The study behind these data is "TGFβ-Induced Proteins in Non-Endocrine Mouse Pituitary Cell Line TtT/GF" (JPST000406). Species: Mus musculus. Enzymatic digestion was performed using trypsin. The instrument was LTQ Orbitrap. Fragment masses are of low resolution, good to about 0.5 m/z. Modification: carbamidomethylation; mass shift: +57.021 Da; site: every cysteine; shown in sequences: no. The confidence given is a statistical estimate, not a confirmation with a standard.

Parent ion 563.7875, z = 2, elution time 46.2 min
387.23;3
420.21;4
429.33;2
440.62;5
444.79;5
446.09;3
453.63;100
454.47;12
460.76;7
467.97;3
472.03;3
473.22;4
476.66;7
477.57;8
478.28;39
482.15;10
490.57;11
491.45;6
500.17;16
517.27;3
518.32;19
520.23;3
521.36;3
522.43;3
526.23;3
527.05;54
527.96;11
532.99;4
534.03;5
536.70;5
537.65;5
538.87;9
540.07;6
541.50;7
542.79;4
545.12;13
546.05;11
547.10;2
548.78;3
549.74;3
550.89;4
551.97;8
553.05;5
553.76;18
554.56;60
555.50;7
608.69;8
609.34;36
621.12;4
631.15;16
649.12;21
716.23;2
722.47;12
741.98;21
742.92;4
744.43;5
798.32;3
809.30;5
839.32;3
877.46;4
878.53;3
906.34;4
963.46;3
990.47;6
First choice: YGPSLMPGGNK[+6.0201]
Estimated probability: 99%
PTMs: a heavy SILAC label on K11 | Error: +1.8 ppm | Explained intensity: 41% | Backbone bonds with an ion: 5 of 10 | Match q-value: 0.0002 | Species: Mus musculus | Precursor neutral mass: 1125.560 Da
Fragment assignments:
387.23;3 = b4-18
420.21;4 = ?
429.33;2 = ?
440.62;5 = ?
444.79;5 = ?
446.09;3 = ?
453.63;100 = y9^2
454.47;12 = ?
460.76;7 = ?
467.97;3 = ?
472.03;3 = ?
473.22;4 = ?
476.66;7 = ?
477.57;8 = ?
478.28;39 = y5
482.15;10 = y10^2
490.57;11 = ?
491.45;6 = ?
500.17;16 = ?
517.27;3 = ?
518.32;19 = b5
520.23;3 = ?
521.36;3 = ?
522.43;3 = ?
526.23;3 = ?
527.05;54 = ?
527.96;11 = ?
532.99;4 = ?
534.03;5 = ?
536.70;5 = ?
537.65;5 = ?
538.87;9 = ?
540.07;6 = ?
541.50;7 = ?
542.79;4 = ?
545.12;13 = ?
546.05;11 = ?
547.10;2 = ?
548.78;3 = ?
549.74;3 = ?
550.89;4 = ?
551.97;8 = ?
553.05;5 = ?
553.76;18 = ?
554.56;60 = precursor-18^2
555.50;7 = ?
608.69;8 = ?
609.34;36 = y6
621.12;4 = ?
631.15;16 = ?
649.12;21 = ?
716.23;2 = ?
722.47;12 = y7
741.98;21 = ?
742.92;4 = ?
744.43;5 = ?
798.32;3 = ?
809.30;5 = ?
839.32;3 = ?
877.46;4 = ?
878.53;3 = ?
906.34;4 = ?
963.46;3 = y10
990.47;6 = ?